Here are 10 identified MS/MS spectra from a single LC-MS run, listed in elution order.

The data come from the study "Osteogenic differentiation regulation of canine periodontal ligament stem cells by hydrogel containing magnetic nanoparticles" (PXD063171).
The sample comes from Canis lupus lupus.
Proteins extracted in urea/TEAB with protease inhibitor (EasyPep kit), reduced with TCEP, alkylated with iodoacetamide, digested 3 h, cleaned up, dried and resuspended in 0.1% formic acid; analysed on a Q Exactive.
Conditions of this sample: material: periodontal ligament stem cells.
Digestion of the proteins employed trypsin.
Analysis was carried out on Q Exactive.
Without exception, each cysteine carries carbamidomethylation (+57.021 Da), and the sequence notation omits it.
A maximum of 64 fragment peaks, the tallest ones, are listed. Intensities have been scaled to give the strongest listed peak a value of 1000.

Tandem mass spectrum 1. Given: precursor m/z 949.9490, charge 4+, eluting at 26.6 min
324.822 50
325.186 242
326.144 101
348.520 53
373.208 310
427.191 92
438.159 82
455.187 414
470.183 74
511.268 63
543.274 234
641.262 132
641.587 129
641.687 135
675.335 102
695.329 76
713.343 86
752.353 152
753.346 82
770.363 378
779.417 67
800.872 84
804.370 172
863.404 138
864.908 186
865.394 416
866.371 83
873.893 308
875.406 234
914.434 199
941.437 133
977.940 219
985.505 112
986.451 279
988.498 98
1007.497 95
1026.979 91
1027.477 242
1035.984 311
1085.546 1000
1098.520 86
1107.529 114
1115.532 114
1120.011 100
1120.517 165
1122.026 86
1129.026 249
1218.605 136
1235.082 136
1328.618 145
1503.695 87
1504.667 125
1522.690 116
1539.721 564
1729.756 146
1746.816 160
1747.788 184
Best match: QDPEPSEDREHLALEPQVWPNNEPLAESSQPEK isolated at M+1
Probability correct: 90%
Competing matches: none
Ion assignments:
y3	373.21
y6	675.34
y7	804.37
y8	875.41
y9	988.50
y10	1085.55
y10^2+	543.27
y12	1328.62
y14	1539.72
y14^2+	770.36
y15^2+	863.40
b4	470.18
b13	1504.67
b15^2+	873.89
b17^2+	986.45
b18^2+	1035.98
b19^2+	1129.03
y14-NH3	1522.69
b14-NH3^2+	800.87
b15-NH3	1729.76
b15-NH3^2+	865.39
b17-NH3^2+	977.94
b18-H2O^2+	1026.98
b18-NH3^2+	1027.48
b19-H2O^2+	1120.01
b19-NH3^2+	1120.52
int. PQV	325.19
int. PNN	326.14
int. PNNE	455.19
int. PQVW	511.27

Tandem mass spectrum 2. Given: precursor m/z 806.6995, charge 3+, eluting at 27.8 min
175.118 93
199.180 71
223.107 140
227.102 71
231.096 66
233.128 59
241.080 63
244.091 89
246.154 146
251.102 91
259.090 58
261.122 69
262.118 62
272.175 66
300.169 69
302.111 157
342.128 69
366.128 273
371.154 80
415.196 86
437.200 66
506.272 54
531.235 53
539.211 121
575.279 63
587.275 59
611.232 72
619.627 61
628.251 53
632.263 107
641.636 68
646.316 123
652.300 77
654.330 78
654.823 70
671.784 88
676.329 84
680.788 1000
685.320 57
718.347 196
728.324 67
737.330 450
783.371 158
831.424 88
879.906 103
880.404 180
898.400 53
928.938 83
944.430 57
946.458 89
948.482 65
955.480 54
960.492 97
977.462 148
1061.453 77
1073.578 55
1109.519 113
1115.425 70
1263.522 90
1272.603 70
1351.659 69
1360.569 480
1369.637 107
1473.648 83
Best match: EETK(carb)DWILPSDYDHAEAEAR
Probability correct: 90%
Competing matches: none
Ion assignments:
y1	175.12
y2	246.15
y5	575.28
y6	646.32
y7	783.37
y8	898.40
y9	1061.45
y11	1263.52
y11^2+	632.26
y12	1360.57
y12^2+	680.79
y13	1473.65
y13^2+	737.33
y16^2+	944.43
b2	259.09
b4	531.24
y8-H2O	880.40
y12-H2O^2+	671.78
y13-H2O^2+	728.32
b2-H2O	241.08
b3-H2O	342.13
b5-H2O	628.25
a2	231.10
int. WI-CO	272.18
int. WI	300.17
int. DW	302.11
int. SDY	366.13
int. DWI	415.20

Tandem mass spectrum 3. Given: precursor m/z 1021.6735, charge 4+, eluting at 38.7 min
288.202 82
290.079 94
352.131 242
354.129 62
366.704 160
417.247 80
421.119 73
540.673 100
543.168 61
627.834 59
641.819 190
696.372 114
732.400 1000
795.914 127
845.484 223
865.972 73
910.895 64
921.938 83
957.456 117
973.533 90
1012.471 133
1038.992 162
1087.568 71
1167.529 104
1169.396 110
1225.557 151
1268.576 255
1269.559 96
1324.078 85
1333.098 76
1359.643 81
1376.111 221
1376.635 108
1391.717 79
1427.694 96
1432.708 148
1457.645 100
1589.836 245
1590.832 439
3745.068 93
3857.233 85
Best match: MECESACTEAYSQSDEQYACHLGCQNQLPFAELR isolated at M+1
Probability correct: 90%
Competing matches: none
Ion assignments:
y2	288.20
y3	417.25
y6	732.40
y6^2+	366.70
y7	845.48
y8	973.53
y12	1432.71
y15^2+	921.94
y16^2+	957.46
y17^2+	1038.99
y19^2+	1167.53
y21^2+	1268.58
y23^2+	1376.11
y24^2+	1457.65
b3	421.12
b10	1169.40
y22-NH3^2+	1324.08
int. EC	290.08

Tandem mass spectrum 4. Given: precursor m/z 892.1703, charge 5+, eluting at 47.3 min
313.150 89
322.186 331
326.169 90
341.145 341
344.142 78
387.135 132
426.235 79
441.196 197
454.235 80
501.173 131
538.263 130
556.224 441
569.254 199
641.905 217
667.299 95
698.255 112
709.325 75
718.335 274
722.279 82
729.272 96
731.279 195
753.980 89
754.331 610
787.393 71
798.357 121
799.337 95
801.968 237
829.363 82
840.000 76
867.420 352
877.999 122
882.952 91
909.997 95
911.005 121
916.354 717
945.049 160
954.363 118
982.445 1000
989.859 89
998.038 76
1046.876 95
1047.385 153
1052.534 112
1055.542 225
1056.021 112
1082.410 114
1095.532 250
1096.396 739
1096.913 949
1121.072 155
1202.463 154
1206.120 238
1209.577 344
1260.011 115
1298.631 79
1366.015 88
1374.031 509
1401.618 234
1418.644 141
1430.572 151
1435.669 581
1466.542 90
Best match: DSDGDGRGDACKDDFDHDNVPDIDDICPENIDISETDFR isolated at M+2
Probability correct: 90%
Competing matches: none
Ion assignments:
y2	322.19
y4	538.26
y5	667.30
y6	754.33
y7	867.42
y8	982.45
y9	1095.53
y10	1209.58
y12	1435.67
y12^2+	718.34
y13^2+	798.36
b18^2+	989.86
b19^2+	1046.88
b19^3+	698.26
b20^2+	1096.40
b20^3+	731.28
b22^2+	1202.46
b22^3+	801.97
b24^3+	878.00
b25^2+	1374.03
b25^3+	916.35
b26^2+	1430.57
y12-NH3	1418.64
y12-H2O^2+	709.33
int. PDI	326.17
int. PEN	341.15
int. DID	344.14
int. CPE	387.14
int. PDID	441.20
int. CPEN	501.17
int. PDIDD	556.22
int. PENID	569.25
b19^2+ 13C	1047.39

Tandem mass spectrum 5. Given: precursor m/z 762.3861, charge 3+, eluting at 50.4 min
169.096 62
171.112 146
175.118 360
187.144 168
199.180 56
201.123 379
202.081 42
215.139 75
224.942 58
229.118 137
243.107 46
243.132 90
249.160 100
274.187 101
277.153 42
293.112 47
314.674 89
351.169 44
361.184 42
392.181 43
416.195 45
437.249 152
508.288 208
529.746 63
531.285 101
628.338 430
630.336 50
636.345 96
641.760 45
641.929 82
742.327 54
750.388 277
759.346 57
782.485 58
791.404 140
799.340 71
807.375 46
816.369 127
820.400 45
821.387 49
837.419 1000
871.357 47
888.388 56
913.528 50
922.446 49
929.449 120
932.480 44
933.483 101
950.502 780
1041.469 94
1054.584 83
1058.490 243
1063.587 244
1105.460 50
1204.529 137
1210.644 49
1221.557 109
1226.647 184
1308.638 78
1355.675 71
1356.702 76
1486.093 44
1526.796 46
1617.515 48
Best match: AVMNSQQGIEYILSNQAYVR isolated at M+1
Probability correct: 99%
Competing matches: none
Ion assignments:
y1	175.12
y2	274.19
y3	437.25
y4	508.29
y5	636.35
y6	750.39
y7	837.42
y8	950.50
y9	1063.59
y10	1226.65
b2	171.11
b4	416.20
b7	759.35
b8	816.37
b9	929.45
b10	1058.49
b11	1221.56
y7-NH3	820.40
y8-NH3	933.48
b8-NH3	799.34
b10-NH3	1041.47
b11-NH3	1204.53
int. LS	201.12
int. NS	202.08
int. IE-CO	215.14
int. NQ	243.11
int. IE	243.13
int. YI-CO	249.16
int. YI	277.15
int. EY	293.11

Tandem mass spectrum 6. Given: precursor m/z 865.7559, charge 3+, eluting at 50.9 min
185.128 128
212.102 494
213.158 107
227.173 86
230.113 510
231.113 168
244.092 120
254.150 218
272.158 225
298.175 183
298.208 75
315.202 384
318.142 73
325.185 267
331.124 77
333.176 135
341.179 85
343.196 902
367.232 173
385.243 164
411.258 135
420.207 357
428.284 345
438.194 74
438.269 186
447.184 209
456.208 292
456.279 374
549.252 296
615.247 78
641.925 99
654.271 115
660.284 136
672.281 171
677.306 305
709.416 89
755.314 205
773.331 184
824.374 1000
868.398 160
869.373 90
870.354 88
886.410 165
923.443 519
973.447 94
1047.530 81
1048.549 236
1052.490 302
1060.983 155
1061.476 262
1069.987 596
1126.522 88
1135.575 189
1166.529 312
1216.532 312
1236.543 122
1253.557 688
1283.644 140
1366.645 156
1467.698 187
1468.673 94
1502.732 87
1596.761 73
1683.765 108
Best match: ASALLPGVSDSETLSNEVFQESGEK isolated at M+1
Probability correct: 99%
Competing matches: none
Ion assignments:
y3	333.18
y4	420.21
y5	549.25
y6	677.31
y7	824.37
y8	923.44
y9	1052.49
y10	1166.53
y11	1253.56
y12	1366.65
y13	1467.70
y15	1683.77
y20^2+	1069.99
y21^2+	1126.52
b3	230.11
b4	343.20
b5	456.28
b8	709.42
y6-NH3	660.28
y11-NH3	1236.54
y20-H2O^2+	1060.98
y20-NH3^2+	1061.48
b3-H2O	212.10
b4-H2O	325.19
b5-H2O	438.27
a4	315.20
a5	428.28
int. AL	185.13
int. LL	227.17
int. NE	244.09
int. PGV	254.15
int. SAL	272.16
int. SNE	331.12
int. PGVS	341.18
int. LPGV	367.23
int. SALL	385.24
int. PGVSD	456.21

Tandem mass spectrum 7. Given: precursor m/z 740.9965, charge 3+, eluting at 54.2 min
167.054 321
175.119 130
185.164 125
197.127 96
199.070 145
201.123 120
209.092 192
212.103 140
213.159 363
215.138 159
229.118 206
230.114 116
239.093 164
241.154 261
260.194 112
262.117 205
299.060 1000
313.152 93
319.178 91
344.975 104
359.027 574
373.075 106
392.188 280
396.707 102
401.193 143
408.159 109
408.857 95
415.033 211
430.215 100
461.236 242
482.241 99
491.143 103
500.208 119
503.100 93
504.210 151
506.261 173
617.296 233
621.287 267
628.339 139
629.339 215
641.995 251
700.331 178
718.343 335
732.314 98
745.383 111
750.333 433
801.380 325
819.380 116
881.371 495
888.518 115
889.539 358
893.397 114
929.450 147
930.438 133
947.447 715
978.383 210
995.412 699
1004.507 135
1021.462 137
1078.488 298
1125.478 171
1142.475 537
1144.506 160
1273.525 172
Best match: KMEDLTTQMFNMEDDMLK isolated at M+1
Probability correct: 99%
Competing matches: none
Ion assignments:
y2	260.19
y4	506.26
y5	621.29
y6	750.33
y7	881.37
y8	995.41
y9	1142.48
y10	1273.53
b4	504.21
b5	617.30
b6	718.34
b7	819.38
b8	947.45
b9	1078.49
y6-H2O	732.31
y8-NH3	978.38
b6-H2O	700.33
b7-H2O	801.38
b7-H2O^2+	401.19
int. LT-H2O	197.13
int. DL-CO	201.12
int. TQ-H2O	212.10
int. LT	215.14
int. DL	229.12
int. TQ	230.11
int. FN	262.12
int. MEDD	491.14

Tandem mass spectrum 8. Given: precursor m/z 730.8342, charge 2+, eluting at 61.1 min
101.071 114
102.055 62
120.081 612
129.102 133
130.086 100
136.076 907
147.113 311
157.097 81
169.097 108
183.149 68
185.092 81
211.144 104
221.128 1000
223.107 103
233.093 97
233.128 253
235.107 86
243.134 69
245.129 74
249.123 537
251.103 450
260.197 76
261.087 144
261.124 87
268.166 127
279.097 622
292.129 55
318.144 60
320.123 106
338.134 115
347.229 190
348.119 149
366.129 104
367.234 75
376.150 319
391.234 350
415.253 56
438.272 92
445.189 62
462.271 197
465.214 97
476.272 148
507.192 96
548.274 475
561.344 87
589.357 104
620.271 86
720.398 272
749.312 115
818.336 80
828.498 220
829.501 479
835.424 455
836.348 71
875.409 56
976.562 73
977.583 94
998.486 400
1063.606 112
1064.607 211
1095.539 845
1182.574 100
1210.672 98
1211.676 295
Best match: (fo)-SYSPYDMLESIK
Probability correct: 85%
Competing matches: none of these, probability 15%
Ion assignments:
y1	147.11
y2	260.20
y3	347.23
y4	476.27
y5	589.36
y6	720.40
y7	835.42
y8	998.49
y9	1095.54
y9^2+	548.27
y10	1182.57
b2	279.10
b3	366.13
y1-H2O	129.10
y1-NH3	130.09
b2-H2O	261.09
b3-H2O	348.12
a2	251.10
a3	338.13
int. SP-CO	157.10
int. SP	185.09
int. PY-CO	233.13
int. LE	243.13
int. PY	261.12
int. PYD	376.15
int. PYDM	507.19
int. PYDML	620.27
E immonium	102.06
Y immonium	136.08

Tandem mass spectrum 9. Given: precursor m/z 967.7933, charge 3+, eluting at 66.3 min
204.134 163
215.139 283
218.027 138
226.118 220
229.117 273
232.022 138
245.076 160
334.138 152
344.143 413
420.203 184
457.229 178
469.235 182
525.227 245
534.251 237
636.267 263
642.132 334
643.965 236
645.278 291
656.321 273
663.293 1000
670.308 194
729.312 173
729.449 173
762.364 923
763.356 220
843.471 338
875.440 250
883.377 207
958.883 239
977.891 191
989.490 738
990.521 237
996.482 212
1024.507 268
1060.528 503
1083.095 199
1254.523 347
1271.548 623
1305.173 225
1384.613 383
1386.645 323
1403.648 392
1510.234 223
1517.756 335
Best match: EIGNELDEQNEIIDDLANLVENTDGK isolated at M+1
Probability correct: 90%
Competing matches: none
Ion assignments:
y2	204.13
y4	420.20
y5	534.25
y6	663.29
y7	762.36
y8	875.44
y9	989.49
y10	1060.53
y13	1403.65
b6	656.32
b11	1271.55
b12	1384.61
y6-H2O	645.28
y13-NH3	1386.65
b5-H2O	525.23
b8-NH3	883.38
b11-NH3	1254.52
a2	215.14
int. LD	229.12
int. DE	245.08
int. IDD	344.14
int. IIDD	457.23

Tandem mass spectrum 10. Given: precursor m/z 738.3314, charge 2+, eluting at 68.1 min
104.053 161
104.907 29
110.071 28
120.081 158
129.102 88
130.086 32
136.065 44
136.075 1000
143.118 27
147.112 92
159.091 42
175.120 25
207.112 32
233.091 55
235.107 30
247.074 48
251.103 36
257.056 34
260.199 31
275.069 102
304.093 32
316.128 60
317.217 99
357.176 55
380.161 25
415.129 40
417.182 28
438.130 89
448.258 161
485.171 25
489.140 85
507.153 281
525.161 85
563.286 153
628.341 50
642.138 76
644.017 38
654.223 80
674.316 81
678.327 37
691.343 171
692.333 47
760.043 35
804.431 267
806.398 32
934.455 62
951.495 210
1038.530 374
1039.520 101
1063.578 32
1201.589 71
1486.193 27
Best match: (fo)-DMYSFLQDMGLK
Probability correct: 85%
Competing matches: none of these, probability 15%
Ion assignments:
y1	147.11
y2	260.20
y3	317.22
y4	448.26
y5	563.29
y6	691.34
y7	804.43
y8	951.50
y9	1038.53
y10	1201.59
b2	275.07
b3	438.13
b4	525.16
y1-H2O	129.10
y1-NH3	130.09
y6-NH3	674.32
b2-H2O	257.06
b4-H2O	507.15
b5-H2O	654.22
a2	247.07
int. SF-CO	207.11
int. YS-H2O	233.09
int. SF	235.11
int. YS	251.10
int. DMG	304.09
int. LQD	357.18
int. DMGL	417.18
M immonium	104.05
F immonium	120.08
Y immonium	136.08